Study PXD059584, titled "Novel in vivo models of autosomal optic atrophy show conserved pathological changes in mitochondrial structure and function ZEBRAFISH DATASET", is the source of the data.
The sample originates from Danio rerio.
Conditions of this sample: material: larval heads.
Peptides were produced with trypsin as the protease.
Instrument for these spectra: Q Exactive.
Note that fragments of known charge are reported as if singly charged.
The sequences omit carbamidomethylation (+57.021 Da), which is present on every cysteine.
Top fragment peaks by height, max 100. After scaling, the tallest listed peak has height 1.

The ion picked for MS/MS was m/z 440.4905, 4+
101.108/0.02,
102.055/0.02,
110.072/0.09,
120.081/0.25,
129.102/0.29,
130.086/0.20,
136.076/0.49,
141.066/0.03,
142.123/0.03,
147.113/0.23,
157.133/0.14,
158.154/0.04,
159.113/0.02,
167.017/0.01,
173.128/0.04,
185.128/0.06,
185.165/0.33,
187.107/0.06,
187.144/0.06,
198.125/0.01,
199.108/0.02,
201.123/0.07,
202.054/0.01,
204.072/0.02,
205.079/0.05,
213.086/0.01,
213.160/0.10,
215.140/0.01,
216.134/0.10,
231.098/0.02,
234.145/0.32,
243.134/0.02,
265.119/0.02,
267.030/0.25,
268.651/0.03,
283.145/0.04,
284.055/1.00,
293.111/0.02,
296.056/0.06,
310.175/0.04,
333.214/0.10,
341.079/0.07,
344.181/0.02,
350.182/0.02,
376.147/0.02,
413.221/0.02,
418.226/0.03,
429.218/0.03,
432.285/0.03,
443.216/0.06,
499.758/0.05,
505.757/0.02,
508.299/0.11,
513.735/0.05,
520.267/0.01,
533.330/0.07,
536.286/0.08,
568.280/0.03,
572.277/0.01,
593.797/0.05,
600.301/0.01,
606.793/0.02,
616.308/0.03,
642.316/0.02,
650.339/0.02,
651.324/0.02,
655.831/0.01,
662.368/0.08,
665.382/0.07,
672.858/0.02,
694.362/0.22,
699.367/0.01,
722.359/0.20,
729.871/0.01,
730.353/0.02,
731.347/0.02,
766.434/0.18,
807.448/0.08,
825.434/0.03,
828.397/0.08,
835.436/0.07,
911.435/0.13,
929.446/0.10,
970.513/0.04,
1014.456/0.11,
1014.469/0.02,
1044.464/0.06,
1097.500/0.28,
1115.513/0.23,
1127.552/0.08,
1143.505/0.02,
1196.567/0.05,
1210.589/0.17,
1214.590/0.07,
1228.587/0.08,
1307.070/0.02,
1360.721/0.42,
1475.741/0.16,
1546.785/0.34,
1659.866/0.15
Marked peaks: 101.108 -> immonium K | 102.055 -> immonium E | 110.072 -> immonium H | 129.102 -> y1-H2O | 130.086 -> y1-NH3 | 136.076 -> immonium Y | 147.113 -> y1 | 185.165 -> a2 | 213.160 -> b2 | 216.134 -> y2-H2O | 234.145 -> y2 | 333.214 -> y3 | 413.221 -> y7(2+) | 432.285 -> y4 | 533.330 -> y5 | 662.368 -> y6 | 729.871 -> y12-NH3(2+) | 825.434 -> y7 | 1360.721 -> y11 | 1475.741 -> y12 | 1546.785 -> y13 | 1659.866 -> y14
Peptide: VLADIREHYETVVSK [99%]
Molecular formula: C78H127N21O25
Monoisotopic mass: 1757.9312 Da
Precursor mass error: +1.0 ppm
Matched intensity: 39%
From protein: Si:dkeyp-113d7.4 protein (krt1-19e, Q1JQ08)
Location: 299-313
Protein's organism: Danio rerio
Measured neutral mass: 1757.933 Da